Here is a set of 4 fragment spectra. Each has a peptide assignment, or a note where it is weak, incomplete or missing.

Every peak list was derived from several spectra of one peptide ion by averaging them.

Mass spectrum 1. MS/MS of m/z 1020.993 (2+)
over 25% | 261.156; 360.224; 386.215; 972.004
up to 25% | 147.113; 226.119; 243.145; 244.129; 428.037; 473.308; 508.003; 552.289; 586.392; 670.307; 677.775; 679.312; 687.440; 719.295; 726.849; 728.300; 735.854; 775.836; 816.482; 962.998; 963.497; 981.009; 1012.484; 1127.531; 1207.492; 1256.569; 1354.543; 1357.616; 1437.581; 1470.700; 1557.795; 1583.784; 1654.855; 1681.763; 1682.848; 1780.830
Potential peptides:
1) TQRPS(+79.97)TC(+57.02)NTVETLLVNK (70%)
2) TQRPST(+79.97)C(+57.02)NTVETLLVNK (20%)
3) TQRPSTC(+57.02)NT(+79.97)VETLLVNK (5%)
Localization is not certain.
Annotated peaks for the leading candidate:
- y1, 147.113
- y2-H2O, 243.145
- y2-NH3, 244.129
- y2, 261.156
- y3, 360.224
- b3, 386.215
- y4, 473.308
- b5-H3PO4, 552.289
- y5, 586.392
- b11++, 677.775
- b12-H3PO4++, 679.312
- y6, 687.440
- b12-H2O++, 719.295
- b12++, 728.300
- b13-H3PO4++, 735.854
- b13-H2O++, 775.836
- y7, 816.482
- precursor-H3PO4++, 972.004
- precursor-NH3++, 1012.484
- b10-H3PO4, 1127.531
- b10-H2O, 1207.492
- b11-H3PO4, 1256.569
- b11, 1354.543
- b12-H3PO4, 1357.616
- b12-H2O, 1437.581
- b13-H3PO4, 1470.700
- y14-H3PO4, 1557.795
- b14-H3PO4, 1583.784
- b14, 1681.763
- b15-H3PO4, 1682.848
- b15, 1780.830

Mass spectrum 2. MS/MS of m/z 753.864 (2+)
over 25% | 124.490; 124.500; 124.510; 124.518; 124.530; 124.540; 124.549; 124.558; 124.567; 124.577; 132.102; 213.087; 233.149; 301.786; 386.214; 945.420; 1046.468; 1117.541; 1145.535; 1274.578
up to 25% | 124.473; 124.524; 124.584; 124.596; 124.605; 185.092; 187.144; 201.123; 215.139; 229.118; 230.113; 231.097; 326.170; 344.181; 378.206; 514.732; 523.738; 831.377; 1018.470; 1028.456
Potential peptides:
1) TQRPSTC(+57.02)NTVETL (99%)
Modified residues: carbamidomethylation on C7
Elemental formula: C60H103N19O24S
Annotated peaks:
- y1, 132.102
- int PS, 185.092
- int TV, 201.123
- b2-NH3, 213.087
- y2-H2O, 215.139
- int VE, 229.118
- b2, 230.113
- int ET, 231.097
- y2, 233.149
- y3-H2O, 344.181
- b3, 386.214
- b9-H2O++, 514.732
- b9++, 523.738
- b7, 831.377
- b8, 945.420
- a9, 1018.470
- b9-H2O, 1028.456
- b9, 1046.468
- a10, 1117.541
- b10, 1145.535
- b11, 1274.578

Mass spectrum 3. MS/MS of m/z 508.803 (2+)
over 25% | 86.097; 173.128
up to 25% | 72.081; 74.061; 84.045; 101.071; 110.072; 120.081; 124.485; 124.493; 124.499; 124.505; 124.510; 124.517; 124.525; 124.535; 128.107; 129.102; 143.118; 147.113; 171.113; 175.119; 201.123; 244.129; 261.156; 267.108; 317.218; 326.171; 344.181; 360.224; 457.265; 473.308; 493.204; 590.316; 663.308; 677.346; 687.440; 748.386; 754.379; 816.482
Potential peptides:
1) TVETLLVNK (99%)
Modified residues: none
Elemental formula: C45H81N11O15
Annotated peaks:
- imm(V), 72.081
- a1, 74.061
- imm(E-H2O), 84.045
- imm(L/I), 86.097
- y1-H2O, 129.102
- y1, 147.113
- a2, 173.128
- b2, 201.123
- y2-NH3, 244.129
- y2, 261.156
- int ETL-H2O, 326.171
- int ETL, 344.181
- y3, 360.224
- int ETLL, 457.265
- y4, 473.308
- y6, 687.440
- y7, 816.482

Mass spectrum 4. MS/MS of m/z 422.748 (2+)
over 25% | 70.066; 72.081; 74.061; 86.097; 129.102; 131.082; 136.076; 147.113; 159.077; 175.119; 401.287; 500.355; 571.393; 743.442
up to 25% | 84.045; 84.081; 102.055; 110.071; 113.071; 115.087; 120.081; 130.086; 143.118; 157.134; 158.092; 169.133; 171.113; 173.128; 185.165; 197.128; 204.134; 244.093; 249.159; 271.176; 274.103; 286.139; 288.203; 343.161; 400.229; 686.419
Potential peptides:
1) TGN(+0.98)AVILR (99%)
Modified residues: deamidation on N3
Elemental formula: C36H65N11O12
Annotated peaks:
- imm(V), 72.081
- a1, 74.061
- imm(L/I), 86.097
- a2, 131.082
- int AV-CO, 143.118
- y1-NH3, 158.092
- b2, 159.077
- int AV, 171.113
- y1, 175.119
- int GN(+0.98)A, 244.093
- y2-NH3, 271.176
- b3, 274.103
- int N(+0.98)AV, 286.139
- y2, 288.203
- int GN(+0.98)AV, 343.161
- y3, 401.287
- y4, 500.355
- y5, 571.393
- y6, 686.419
- y7, 743.442

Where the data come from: This one is from Escherichia coli. Peptide fragmentation: HCD.